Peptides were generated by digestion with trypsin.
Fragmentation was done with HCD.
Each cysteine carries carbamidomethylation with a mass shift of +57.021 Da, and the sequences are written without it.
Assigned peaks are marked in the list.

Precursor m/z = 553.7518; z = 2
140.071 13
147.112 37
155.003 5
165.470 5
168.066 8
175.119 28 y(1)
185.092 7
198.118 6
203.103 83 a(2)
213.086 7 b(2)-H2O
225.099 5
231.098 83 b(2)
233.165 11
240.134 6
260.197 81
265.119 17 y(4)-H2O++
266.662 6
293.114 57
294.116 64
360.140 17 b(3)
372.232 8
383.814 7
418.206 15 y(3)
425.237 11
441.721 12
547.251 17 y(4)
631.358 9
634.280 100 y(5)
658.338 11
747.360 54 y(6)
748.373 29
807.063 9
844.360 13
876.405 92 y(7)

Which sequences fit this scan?
TEELSEQDR (confident)

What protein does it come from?
Lysine--tRNA ligase (lysS, Q6MKP9, Bdellovibrio bacteriovorus), residues 104 to 112.

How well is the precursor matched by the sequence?
The computed m/z is 553.7516; the error is therefore +0.3 ppm.

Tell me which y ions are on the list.
y1, y3, y4, y5, y6 and y7.

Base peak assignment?
The ion at m/z 634.280 is y(5), corresponding to the last 5 residues (SEQDR), charge 1+.